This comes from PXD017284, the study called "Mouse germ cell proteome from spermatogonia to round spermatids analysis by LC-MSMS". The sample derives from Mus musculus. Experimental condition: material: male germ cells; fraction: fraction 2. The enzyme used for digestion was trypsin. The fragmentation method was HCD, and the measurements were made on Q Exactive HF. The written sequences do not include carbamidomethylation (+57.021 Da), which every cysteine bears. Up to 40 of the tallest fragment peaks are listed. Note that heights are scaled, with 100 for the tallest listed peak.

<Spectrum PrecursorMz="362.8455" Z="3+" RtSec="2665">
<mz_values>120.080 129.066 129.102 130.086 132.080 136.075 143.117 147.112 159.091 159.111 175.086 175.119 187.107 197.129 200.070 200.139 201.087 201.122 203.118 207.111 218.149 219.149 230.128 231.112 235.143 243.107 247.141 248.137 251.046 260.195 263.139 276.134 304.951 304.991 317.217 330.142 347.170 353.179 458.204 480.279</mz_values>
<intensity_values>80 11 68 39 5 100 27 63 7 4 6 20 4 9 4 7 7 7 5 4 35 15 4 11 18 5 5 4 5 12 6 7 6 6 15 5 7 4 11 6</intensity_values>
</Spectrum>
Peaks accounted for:
147.112 → y1
218.149 → y2
317.217 → y3
159.111 → y3²⁺
480.279 → y4
276.134 → b2
347.170 → b3
129.102 → y1-H2O
130.086 → y1-NH3
200.139 → y2-H2O
201.122 → y2-NH3
330.142 → b3-NH3
458.204 → b4-H2O
248.137 → a2
201.087 → internal AE
235.143 → internal YV-CO
263.139 → internal YV
120.080 → F immonium
136.075 → Y immonium
Peptide matches: {"QFAEMYVAK": "99%"}
PTMs: none
Theoretical neutral mass: 1085.5216 Da
Precursor mass error: -6.3 ppm
Intensity explained: 74%
Protein match: Elongation factor 2 (Eef2, P58252)
Species: Mus musculus
Observed mass: 1085.515 Da
Order not fixed by the main ion series: Q1-F2, E4-M5